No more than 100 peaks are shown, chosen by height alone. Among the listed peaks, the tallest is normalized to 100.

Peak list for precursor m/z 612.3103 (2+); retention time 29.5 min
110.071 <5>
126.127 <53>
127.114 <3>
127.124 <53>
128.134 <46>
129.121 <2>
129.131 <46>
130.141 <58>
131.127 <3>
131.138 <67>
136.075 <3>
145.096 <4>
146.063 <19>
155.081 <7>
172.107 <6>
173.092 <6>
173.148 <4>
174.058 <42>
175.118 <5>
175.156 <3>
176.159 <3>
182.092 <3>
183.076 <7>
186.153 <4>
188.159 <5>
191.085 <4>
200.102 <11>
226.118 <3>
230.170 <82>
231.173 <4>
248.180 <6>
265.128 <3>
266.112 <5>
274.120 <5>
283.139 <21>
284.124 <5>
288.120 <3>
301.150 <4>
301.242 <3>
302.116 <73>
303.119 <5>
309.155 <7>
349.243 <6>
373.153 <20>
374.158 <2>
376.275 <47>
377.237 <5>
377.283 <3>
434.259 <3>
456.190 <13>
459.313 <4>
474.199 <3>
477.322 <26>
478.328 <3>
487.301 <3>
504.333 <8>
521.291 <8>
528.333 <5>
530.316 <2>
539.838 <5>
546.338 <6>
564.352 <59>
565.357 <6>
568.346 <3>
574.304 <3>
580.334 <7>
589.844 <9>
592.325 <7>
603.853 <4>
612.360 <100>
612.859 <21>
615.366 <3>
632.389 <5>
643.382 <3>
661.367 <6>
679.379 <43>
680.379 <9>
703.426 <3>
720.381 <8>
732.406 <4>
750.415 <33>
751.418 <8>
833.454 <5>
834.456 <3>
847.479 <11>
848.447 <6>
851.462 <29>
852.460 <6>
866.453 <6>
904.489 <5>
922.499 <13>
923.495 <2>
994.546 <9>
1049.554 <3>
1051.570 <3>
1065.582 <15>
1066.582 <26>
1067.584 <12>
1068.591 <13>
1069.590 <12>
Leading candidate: (+42.01)-MQATADSTK(+229.16)
How sure: 0.99
Modified residues: acetylation on the N-terminus and a TMT 6/10/11-plex tag on K9
Chemical formula: C47[13C]4H87N12[15N]O19S
Mass error: -0.5 ppm
Backbone bonds with an ion: 8 of 8
Observed mass: 1222.606 Da
Residues the ladder does not order: none
Peak identities:
126.127 → reporter ion
127.124 → reporter ion
128.134 → reporter ion
129.131 → reporter ion
130.141 → reporter ion
131.138 → reporter ion
145.096 → internal AT-CO
146.063 → a1
155.081 → internal AT-H2O
172.107 → internal QA-CO
173.092 → internal AT
174.058 → b1
200.102 → internal QA
230.170 → intact tag
231.173 → intact tag isotope
274.120 → a2
283.139 → internal QAT-H2O
288.120 → internal TAD
301.150 → internal QAT
302.116 → b2
303.119 → b2 isotope
373.153 → b3
374.158 → b3 isotope
376.275 → y1
456.190 → b4-H2O
459.313 → y2-H2O
474.199 → b4
477.322 → y2
478.328 → y2 isotope
546.338 → y3-H2O
564.352 → y3
565.357 → y3 isotope
661.367 → y4-H2O
679.379 → y4
680.379 → y4 isotope
732.406 → y5-H2O
750.415 → y5
751.418 → y5 isotope
833.454 → y6-H2O
834.456 → y6-H2O isotope
851.462 → y6
852.460 → y6 isotope
904.489 → y7-H2O
922.499 → y7
923.495 → y7 isotope
Probable second peptide in the scan: (+229.16)-FGSAQQK(+229.16), 2+, precursor 612.36. Ions: b2 434.259, y2 504.333, b3 521.291, b4 592.325, y3 632.389, y4 703.426, b5 720.381, y6 847.479, b6 848.447

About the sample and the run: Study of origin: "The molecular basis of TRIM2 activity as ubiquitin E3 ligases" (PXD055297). Organisms in this study: Homo sapiens and Mus musculus. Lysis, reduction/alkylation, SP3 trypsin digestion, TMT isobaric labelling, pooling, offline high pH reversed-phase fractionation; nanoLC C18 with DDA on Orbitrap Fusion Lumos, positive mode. Recorded for this sample: method: TMT isobaric labelling, high pH reversed-phase fractionation, nanoLC-MS/MS DDA; fraction: fraction 3. Proteins were subjected to digestion with trypsin. How were the ions fragmented? By HCD.